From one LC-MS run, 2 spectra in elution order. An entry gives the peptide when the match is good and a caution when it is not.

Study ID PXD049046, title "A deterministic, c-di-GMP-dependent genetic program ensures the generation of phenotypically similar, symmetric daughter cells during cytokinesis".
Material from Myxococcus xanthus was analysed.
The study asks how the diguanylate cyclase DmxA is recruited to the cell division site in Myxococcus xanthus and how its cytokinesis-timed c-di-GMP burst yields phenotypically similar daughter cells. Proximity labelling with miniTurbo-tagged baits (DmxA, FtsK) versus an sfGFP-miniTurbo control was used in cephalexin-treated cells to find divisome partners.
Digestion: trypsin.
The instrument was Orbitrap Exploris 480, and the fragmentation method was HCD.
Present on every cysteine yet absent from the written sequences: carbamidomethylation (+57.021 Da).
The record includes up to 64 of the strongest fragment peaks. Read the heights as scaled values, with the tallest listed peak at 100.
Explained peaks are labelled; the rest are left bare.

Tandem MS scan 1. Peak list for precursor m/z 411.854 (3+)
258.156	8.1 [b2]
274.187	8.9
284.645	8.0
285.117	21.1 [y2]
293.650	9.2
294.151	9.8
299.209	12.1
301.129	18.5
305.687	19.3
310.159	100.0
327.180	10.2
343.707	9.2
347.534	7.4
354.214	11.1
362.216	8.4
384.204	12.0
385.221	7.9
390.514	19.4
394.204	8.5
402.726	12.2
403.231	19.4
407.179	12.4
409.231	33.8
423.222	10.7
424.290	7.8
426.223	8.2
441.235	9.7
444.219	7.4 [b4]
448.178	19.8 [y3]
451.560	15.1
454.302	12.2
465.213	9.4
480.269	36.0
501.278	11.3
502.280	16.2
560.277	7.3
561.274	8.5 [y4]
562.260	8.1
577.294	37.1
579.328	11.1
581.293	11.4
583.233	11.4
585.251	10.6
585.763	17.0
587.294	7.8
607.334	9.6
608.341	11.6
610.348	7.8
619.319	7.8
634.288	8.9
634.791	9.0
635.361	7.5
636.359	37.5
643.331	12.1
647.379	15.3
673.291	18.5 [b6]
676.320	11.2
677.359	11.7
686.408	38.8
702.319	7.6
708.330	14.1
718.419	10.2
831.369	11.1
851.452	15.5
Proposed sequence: TREGNDLYHE [likely, 75%]
Measured neutral mass: 1232.540 Da

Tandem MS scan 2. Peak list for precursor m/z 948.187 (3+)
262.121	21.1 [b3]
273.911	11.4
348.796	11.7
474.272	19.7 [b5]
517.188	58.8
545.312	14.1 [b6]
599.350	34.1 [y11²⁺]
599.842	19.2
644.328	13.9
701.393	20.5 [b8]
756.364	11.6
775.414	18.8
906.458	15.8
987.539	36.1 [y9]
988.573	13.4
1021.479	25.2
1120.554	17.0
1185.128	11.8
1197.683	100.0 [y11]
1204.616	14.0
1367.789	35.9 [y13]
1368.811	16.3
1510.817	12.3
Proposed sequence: GGFLVAGVEGSTSNVVGLPLGETVALLER via the M+1 peak [probable, 85%]
Molecular formula: C126H209N33O41
Measured neutral mass: 2841.539 Da (M+1 peak)